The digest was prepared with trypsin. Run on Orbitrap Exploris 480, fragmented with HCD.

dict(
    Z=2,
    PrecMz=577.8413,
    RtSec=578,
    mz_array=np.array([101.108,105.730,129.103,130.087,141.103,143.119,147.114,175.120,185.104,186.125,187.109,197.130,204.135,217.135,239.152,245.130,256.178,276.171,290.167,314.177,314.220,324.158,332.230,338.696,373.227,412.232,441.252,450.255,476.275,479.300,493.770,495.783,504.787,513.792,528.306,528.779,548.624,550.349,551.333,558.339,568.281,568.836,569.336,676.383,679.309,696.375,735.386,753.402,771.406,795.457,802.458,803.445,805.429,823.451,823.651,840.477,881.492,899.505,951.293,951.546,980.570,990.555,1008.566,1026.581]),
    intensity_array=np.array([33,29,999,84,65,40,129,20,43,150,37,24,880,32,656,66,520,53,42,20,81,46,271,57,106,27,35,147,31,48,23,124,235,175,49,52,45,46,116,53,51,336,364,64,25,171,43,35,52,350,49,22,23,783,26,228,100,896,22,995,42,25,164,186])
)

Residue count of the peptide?
A total of 10 residues.

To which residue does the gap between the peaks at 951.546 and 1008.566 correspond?
Spacing 57.020 -> glycine (G), residue mass 57.021.

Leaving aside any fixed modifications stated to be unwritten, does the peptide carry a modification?
No, nothing to report.

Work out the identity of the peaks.
147.11 y1, 204.14 y2, 332.23 y3, 479.30 y4, 802.46 y7, 899.51 y8, 450.26 y8^2, 528.31 y9^2, 256.18 b2, 290.17 b5^2, 676.38 b6, 338.70 b6^2, 823.45 b7, 412.23 b7^2, 951.55 b8, 476.28 b8^2, 1008.57 b9, 504.79 b9^2, 129.10 y1-H2O, 130.09 y1-NH3, 186.13 y2-H2O, 187.11 y2-NH3, 314.22 y3-H2O, 881.49 y8-H2O, 441.25 y8-H2O^2, 239.15 b2-NH3, 990.56 b9-H2O, 495.78 b9-H2O^2, 795.46 a7, 980.57 a9, 568.84 prec-H2O^2, 217.14 internal PF-CO, 245.13 internal PF, 276.17 internal FK, 324.16 internal PPE, 373.23 internal PFK, 568.28 internal PPEPF, 696.38 internal PPEPFK, 101.11 imm K, 569.34 prec-H2O^2 M+1

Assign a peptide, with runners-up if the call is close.
VRPPEPFKGK
Probability correct: 0.99

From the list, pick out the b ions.
b2, b5, b6, b7, b8 and b9.